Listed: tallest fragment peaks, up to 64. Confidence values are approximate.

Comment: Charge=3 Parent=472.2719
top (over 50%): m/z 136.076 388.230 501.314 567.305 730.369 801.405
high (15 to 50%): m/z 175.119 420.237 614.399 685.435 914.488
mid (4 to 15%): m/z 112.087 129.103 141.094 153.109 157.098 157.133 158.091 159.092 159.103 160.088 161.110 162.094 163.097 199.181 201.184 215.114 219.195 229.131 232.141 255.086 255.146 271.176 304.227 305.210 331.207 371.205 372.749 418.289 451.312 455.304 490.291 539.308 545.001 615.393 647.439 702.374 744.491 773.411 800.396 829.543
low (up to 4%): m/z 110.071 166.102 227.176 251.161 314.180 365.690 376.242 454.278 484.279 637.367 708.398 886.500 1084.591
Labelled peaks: immonium R-17 112.087; int(GV-28) 129.103; immonium Y 136.076; int(GV) 157.098; y1-17 158.091; y1 175.119; int(IL-28) 199.181; y2-17 215.114; int(IL) 227.176; y2 232.141; y5^2+ 251.161; whole tag 305.210; y3-17 314.180; y3 331.207; y4-17 371.205; y4 388.230; b1 420.237; y5-17 484.279; y5 501.314; a2 539.308; b2 567.305; y6 614.399; y7 685.435; a3 702.374; b3 730.369; a4 773.411; b4 801.405; a5 886.500; b5 914.488; b7 1084.591
Best match: (itraq8)-DFYAILGVGR
Certainty: 99%
Modified residues: an iTRAQ 8-plex tag on the N-terminus | Calculated mass: 1413.7923 Da | Precursor error: +1.1 ppm | Intensity explained: 78% | Backbone bonds with an ion: 9 of 9 | Stretches of unproven order: none

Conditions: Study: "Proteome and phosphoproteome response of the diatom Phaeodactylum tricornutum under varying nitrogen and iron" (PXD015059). In terms of species, the sample is from Phaeodactylum tricornutum. Sample conditions: material: cells. The proteins were cleaved with trypsin. The data come from LTQ Orbitrap Velos.